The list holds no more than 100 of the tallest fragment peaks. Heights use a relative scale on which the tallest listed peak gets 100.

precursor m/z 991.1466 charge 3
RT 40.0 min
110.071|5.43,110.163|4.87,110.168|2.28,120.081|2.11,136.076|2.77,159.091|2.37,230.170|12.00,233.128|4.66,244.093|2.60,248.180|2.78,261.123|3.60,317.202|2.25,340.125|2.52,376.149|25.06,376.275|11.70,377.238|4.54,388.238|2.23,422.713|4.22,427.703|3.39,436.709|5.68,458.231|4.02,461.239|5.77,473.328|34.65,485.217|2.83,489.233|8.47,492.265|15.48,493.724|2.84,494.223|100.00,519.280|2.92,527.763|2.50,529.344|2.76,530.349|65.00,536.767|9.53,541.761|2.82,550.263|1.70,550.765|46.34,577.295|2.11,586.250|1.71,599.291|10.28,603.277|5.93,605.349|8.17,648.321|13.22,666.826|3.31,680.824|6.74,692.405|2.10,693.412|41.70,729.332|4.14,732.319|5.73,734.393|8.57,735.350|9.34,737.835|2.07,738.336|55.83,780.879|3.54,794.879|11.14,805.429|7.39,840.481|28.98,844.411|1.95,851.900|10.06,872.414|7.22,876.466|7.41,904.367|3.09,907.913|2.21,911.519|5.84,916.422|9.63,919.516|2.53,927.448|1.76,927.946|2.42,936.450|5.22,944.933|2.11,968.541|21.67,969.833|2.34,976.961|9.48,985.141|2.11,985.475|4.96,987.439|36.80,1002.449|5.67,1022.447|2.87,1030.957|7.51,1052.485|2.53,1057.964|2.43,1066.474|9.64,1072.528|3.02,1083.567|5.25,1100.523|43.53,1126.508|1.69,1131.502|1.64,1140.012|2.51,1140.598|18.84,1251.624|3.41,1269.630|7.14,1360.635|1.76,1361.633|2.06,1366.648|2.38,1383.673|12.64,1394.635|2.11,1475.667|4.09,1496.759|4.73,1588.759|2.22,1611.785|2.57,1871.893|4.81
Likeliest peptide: [TMT6plex]-SAMESHDLPYDINEGDGAFYGPK[TMT6plex]
Estimated probability: 99%
Competing matches: none found
Mods: a TMT 6/10/11-plex tag on the N-terminus and a TMT 6/10/11-plex tag on K23
Elemental formula: C126[13C]8H197N29[15N]2O43S
Calculated monoisotopic mass: 2970.4111 Da
Error: +2.3 ppm
Share of listed intensity explained: 85%
Bond coverage: 22 of 22
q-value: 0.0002
Ion assignments: 494.22 (b7++), 530.35 (y3), 738.34 (b11++), 550.77 (b8++), 1100.52 (b8), 693.41 (y4), 987.44 (b7), 473.33 (y2), 840.48 (y5), 376.15 (internal PYD), 968.54 (y7), 1140.60 (y9), 648.32 (b4), 1383.67 (y11), 230.17 (tag ion), 376.28 (y1), 794.88 (b12++), 599.29 (b9++), 851.90 (b13++), 1066.47 (b18++), 916.42 (b14++), 735.35 (b5), 489.23 (internal DLPY), 1030.96 (b17++), 872.41 (b6), 1269.63 (y10), 680.82 (b10++), 603.28 (internal PYDIN), 911.52 (y6), 732.32 (internal PYDINE), 436.71 (b6++), 1002.45 (b16++), 110.07 (Imm-H), 1083.57 (y8), 936.45 (y15++), 985.48 (prec-NH3+++), 1871.89 (y15), 1496.76 (y12), 233.13 (internal PY-CO), 729.33 (b11-H2O++), 1475.67 (b11), 261.12 (internal PY), 1251.62 (y10-H2O), 427.70 (b6-H2O++), 1072.53 (a8), 519.28 (b3), 1022.45 (b17-NH3++), 485.22 (b7-H2O++), 541.76 (b8-H2O++), 136.08 (Imm-Y), 244.09 (internal NE), 1611.79 (y13), 340.13 (internal SHD), 1140.01 (b19++), 1057.96 (b18-NH3++), 927.95 (y15-NH3++), 1366.65 (y11-NH3), 317.20 (b1), 388.24 (b2), 1588.76 (b12), 907.91 (b14-NH3++), 944.93 (b15++), 120.08 (Imm-F), 985.14 (prec-H2O+++), 1361.63 (b10 iso1), 1360.64 (b10), 927.45 (y15-H2O++), 1131.50 (b19-NH3++)

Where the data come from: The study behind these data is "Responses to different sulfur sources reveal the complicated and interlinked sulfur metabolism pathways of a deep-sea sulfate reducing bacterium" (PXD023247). This one is from Oceanidesulfovibrio marinus. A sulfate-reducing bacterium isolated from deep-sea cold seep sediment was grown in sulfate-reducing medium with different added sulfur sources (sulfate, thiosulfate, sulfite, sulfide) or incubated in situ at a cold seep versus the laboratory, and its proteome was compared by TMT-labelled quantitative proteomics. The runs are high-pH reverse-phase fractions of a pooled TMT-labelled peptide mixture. Sample details: run type: fraction series; strain: CS1; material: cells. Protease used: trypsin. Instrument: Q Exactive Plus; fragmentation: HCD.